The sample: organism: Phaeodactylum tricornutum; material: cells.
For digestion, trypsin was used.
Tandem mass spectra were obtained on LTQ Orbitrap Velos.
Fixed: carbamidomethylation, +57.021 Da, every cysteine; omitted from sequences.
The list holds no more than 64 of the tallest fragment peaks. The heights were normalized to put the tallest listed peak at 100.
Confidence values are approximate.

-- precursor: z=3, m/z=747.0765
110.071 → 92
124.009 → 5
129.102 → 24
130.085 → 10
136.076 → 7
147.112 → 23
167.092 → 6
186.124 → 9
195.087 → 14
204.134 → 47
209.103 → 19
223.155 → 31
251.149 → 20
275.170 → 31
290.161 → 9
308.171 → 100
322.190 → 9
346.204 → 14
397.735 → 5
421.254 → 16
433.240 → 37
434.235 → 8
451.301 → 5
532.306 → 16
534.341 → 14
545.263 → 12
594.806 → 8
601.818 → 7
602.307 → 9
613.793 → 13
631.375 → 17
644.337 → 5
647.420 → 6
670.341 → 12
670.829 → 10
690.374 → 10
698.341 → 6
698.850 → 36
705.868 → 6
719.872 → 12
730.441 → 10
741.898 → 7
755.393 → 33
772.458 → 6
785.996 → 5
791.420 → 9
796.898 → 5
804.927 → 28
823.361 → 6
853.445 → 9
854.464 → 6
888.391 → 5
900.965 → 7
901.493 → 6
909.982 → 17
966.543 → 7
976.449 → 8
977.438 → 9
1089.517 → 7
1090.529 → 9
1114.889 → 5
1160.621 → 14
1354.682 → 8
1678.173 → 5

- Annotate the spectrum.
  b3 = 308.171; imm(H) = 110.071; y2 = 204.134; y5 = 433.240; b13++ = 698.850; b14++ = 755.393; y3 = 275.170; HI-CO internal = 223.155; b15++ = 804.927; y1-H2O = 129.102; y1 = 147.112; HI internal = 251.149; AH internal = 209.103; y18++ = 909.982; y7 = 631.375; y6 = 532.306; b4 = 421.254; y4 = 346.204; HG internal = 195.087; b5 = 534.341; y12 = 1160.621; y20+++ = 690.374; y8 = 730.441; y1-NH3 = 130.085; y17++ = 853.445; b3-H2O = 290.161; y2-H2O = 186.124; y14 = 1354.682; b6 = 647.420; b16++ = 854.464; HG-CO internal = 167.092; y16++ = 796.898

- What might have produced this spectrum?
  VAHILLTHGHSDDLVVVSAAGK (prob. 99%)